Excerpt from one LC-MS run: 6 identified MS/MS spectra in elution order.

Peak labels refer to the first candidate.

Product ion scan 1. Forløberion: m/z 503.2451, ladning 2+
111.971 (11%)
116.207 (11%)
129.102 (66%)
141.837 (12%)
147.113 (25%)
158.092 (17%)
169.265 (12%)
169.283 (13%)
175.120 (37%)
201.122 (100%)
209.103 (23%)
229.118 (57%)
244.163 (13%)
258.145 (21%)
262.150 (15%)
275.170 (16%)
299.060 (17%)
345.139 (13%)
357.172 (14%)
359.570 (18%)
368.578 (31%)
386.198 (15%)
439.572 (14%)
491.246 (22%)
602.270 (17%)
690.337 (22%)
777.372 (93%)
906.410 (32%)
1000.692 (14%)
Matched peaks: 129.102: y1-H2O; 147.113: y1; 201.122: a2; 229.118: b2; 258.145: y2-NH3; 275.170: y2; 345.139: internal-QSE; 386.198: y3-H2O; 491.246: y4; 602.270: b6; 690.337: y6; 777.372: y7; 906.410: y8
Peptide matches: {"VESAQSEQK": 0.99}
Modifications: none; Species: Homo sapiens; Residues the ladder does not order: A4-Q5

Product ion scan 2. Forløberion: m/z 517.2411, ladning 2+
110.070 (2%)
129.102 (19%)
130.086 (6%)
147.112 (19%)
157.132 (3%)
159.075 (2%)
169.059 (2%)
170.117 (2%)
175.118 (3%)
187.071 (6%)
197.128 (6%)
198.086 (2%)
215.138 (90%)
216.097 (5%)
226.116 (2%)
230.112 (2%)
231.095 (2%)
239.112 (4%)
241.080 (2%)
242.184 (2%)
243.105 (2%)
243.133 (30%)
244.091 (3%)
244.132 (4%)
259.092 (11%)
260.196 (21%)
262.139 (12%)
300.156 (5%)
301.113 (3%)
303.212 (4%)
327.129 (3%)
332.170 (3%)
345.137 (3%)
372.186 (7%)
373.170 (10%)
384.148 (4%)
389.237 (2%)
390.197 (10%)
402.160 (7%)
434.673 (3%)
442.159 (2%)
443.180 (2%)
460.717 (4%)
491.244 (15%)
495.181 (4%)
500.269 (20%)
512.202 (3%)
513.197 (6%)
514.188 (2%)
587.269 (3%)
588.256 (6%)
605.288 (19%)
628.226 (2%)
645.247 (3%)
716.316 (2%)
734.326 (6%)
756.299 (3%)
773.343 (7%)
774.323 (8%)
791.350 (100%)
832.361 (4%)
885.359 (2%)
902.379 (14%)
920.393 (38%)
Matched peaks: 129.102: y1-H2O; 130.086: y1-NH3; 147.112: y1; 159.075: internal-EG-CO; 169.059: internal-EG-H2O; 187.071: internal-EG; 198.086: internal-NT-H2O; 215.138: a2; 216.097: internal-NT; 230.112: internal-TQ; 243.133: b2; 244.091: internal-EN; 262.139: y2; 300.156: b3; 301.113: internal-GEN; 327.129: internal-ENT-H2O; 345.137: internal-ENT; 372.186: y3-H2O; 373.170: y3-NH3; 390.197: y3; 402.160: internal-GENT; 491.244: y4; 588.256: y5-NH3; 605.288: y5; 716.316: y6-H2O; 734.326: y6; 773.343: y7-H2O; 774.323: y7-NH3; 791.350: y7; 902.379: y8-H2O; 920.393: y8
Peptide matches: {"LEGENTQDK": 0.99}
Modifications: none; Species: Homo sapiens; Residues the ladder does not order: none

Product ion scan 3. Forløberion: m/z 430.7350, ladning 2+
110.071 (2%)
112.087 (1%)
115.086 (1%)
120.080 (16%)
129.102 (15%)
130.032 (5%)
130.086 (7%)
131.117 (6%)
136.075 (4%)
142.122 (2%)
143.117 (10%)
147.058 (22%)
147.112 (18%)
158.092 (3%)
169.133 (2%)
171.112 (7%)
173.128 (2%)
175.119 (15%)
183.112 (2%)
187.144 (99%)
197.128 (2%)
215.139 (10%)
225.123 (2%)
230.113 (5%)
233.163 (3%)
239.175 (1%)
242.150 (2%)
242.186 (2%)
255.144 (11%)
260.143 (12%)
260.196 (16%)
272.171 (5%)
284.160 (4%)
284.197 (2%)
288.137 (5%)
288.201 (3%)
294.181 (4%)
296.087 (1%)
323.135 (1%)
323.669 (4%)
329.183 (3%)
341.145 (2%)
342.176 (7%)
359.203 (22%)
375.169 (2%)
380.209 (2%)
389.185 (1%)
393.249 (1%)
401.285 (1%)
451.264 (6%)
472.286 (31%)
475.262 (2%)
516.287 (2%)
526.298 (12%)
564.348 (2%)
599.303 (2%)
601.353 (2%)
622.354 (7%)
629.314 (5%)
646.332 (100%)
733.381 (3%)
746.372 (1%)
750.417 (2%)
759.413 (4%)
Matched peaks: 112.087: R-NH3 immonium; 158.092: y1-NH3; 175.119: y1; 187.144: a2; 197.128: b2-H2O; 215.139: b2; 255.144: y2-NH3; 260.143: internal-LC[+71.0371]-CO; 272.171: y2; 288.137: internal-LC[+71.0371]; 323.669: y5²⁺; 342.176: y3-NH3; 359.203: y3; 375.169: internal-C[+71.0371]IS; 380.209: y6²⁺; 389.185: b3; 472.286: y4; 646.332: y5; 759.413: y6
Peptide matches: {"TLC[+71.0371]ISPR": 0.90}
Species: Homo sapiens

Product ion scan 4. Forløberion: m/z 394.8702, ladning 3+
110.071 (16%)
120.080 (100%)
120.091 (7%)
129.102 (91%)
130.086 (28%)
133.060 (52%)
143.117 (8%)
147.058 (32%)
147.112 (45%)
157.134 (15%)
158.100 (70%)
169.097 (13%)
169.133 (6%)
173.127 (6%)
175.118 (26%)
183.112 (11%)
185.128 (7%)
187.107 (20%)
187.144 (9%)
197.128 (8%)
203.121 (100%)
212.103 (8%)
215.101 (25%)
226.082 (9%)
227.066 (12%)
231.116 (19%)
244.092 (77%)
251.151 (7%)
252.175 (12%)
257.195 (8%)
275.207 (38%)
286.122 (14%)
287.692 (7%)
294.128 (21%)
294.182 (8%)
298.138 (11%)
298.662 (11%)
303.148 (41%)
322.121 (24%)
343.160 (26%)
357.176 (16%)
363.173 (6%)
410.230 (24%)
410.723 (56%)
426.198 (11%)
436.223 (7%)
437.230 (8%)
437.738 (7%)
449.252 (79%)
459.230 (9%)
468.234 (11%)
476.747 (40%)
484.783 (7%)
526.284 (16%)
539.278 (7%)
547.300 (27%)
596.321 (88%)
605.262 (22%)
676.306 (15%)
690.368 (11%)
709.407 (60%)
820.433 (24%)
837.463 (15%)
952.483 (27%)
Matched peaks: 120.080: F immonium; 129.102: y1-H2O; 130.086: y1-NH3; 147.112: y1; 187.107: internal-VD-CO; 203.121: a2; 215.101: internal-VD; 231.116: b2; 244.092: internal-DQ; 257.195: y2-H2O; 275.207: y2; 294.128: internal-FC[+71.0371]-CO; 298.662: y4²⁺; 303.148: internal-C[+71.0371]K; 322.121: internal-FC[+71.0371]; 343.160: internal-VDQ; 357.176: internal-DQL; 410.723: y6-NH3²⁺; 449.252: y3; 468.234: y7-NH3²⁺; 476.747: y7²⁺; 526.284: y8²⁺; 596.321: y4; 709.407: y5; 820.433: y6-NH3; 837.463: y6; 952.483: y7
Peptide matches: {"MVDQLFC[+71.0371]KK": 0.90}
Species: Homo sapiens

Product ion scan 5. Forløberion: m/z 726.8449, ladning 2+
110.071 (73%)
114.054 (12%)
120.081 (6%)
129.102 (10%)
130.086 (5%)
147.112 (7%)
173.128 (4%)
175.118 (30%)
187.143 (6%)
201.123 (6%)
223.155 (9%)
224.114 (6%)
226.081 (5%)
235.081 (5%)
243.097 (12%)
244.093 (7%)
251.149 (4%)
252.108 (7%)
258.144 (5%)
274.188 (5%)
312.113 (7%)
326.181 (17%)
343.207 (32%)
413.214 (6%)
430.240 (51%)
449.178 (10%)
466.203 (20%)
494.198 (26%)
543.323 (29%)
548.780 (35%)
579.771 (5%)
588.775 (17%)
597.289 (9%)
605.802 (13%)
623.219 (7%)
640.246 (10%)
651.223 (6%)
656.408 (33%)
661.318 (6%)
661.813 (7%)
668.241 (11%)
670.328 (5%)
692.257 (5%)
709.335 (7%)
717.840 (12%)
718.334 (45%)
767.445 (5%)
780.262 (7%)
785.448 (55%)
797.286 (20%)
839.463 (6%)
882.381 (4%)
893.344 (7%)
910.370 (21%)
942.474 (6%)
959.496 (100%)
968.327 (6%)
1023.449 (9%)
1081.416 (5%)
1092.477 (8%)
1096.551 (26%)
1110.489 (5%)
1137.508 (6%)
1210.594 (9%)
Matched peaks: 110.071: H immonium; 114.054: b1; 173.128: internal-LS-CO; 175.118: y1; 201.123: internal-LS; 224.114: internal-NH-CO; 226.081: internal-EN-H2O; 243.097: b2; 244.093: internal-EN; 252.108: internal-NH; 312.113: internal-HC[+71.0371]; 326.181: y3-NH3; 343.207: y3; 413.214: y4-NH3; 430.240: y4; 466.203: a4; 494.198: b4; 543.323: y5; 548.780: y9²⁺; 597.289: y10-NH3²⁺; 605.802: y10²⁺; 640.246: a5; 651.223: b5-NH3; 656.408: y6; 661.318: y11-H2O²⁺; 661.813: y11-NH3²⁺; 668.241: b5; 670.328: y11²⁺; 717.840: parent-H2O²⁺; 718.334: parent-NH3²⁺; 767.445: y7-H2O; 780.262: b6-NH3; 785.448: y7; 797.286: b6; 882.381: a7; 893.344: b7-NH3; 910.370: b7; 942.474: y8-NH3; 959.496: y8; 1023.449: b8; 1092.477: b9-H2O; 1096.551: y9; 1110.489: b9; 1210.594: y10
Peptide matches: {"[+42.0106]-AENHC[+71.0371]ELLSPAR": 0.90}
Species: Homo sapiens

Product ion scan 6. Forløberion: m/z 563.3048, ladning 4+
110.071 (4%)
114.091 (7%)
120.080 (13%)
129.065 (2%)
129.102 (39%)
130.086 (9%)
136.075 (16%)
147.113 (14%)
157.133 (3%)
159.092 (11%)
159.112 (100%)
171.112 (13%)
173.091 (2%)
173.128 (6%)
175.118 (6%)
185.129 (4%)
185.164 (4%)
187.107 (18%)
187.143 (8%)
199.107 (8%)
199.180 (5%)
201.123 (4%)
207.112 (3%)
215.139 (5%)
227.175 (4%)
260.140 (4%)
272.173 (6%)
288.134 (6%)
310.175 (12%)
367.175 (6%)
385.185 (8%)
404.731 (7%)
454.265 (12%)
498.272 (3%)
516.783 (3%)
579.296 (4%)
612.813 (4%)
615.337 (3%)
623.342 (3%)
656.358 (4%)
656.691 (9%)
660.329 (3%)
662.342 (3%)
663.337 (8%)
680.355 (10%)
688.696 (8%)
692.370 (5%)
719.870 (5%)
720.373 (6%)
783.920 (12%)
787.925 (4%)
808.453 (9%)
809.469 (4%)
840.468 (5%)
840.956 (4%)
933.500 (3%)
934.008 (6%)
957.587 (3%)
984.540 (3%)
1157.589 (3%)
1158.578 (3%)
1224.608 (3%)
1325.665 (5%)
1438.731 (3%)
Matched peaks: 129.102: y1-H2O; 130.086: y1-NH3; 136.075: Y immonium; 147.113: y1; 159.092: W immonium; 159.112: a2; 171.112: internal-PT-CO; 187.107: b2; 187.143: internal-LT-CO; 199.107: internal-PT; 215.139: internal-LT; 260.140: internal-TW-CO; 288.134: internal-TW; 310.175: y2; 367.175: internal-PTW-H2O; 385.185: internal-PTW; 404.731: y6²⁺; 454.265: y7²⁺; 498.272: internal-PTWL; 516.783: y17⁴⁺; 612.813: y10²⁺; 656.358: y16³⁺; 656.691: y16³⁺ isotope; 662.342: y5-H2O; 663.337: y11²⁺; 680.355: y5; 688.696: y17³⁺; 719.870: y12²⁺; 720.373: y12²⁺ isotope; 783.920: y13²⁺; 808.453: y6; 840.468: y14²⁺; 933.500: y15²⁺; 934.008: y15²⁺ isotope; 1224.608: y10; 1325.665: y11; 1438.731: y12
Peptide matches: {"SVPTWLKLTSDDVKEQIYK": 0.99}
Modifications: none; Species: Homo sapiens; Residues the ladder does not order: S1-V2, S10-D12, E15-I17

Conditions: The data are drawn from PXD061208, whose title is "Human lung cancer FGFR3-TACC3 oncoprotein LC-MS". The material is from Homo sapiens. The study looks for interaction partners that may mediate oncogenesis driven by the FGFR3-TACC3 fusion in lung cancer. FLAG immunoprecipitates from A549 cells expressing FGFR3 or one of two FGFR3-TACC3 fusion variants (FTS, FTL) were analysed by label-free quantitative proteomics. RIPA lysis, anti-FLAG M2 bead immunoprecipitation, FASP trypsin digestion; nanoLC (C18, 60 min gradient) on Orbitrap Exploris 480 with FAIMS (-40/-60 V), DDA HCD, label-free. The sample: strain: A549; material: cell lysate immunoprecipitate; genotype: FGFR3 overexpression; extract: anti-FLAG immunoprecipitation. Proteins were subjected to digestion with trypsin. MS2 spectra: HCD, acquired on Orbitrap Exploris 480.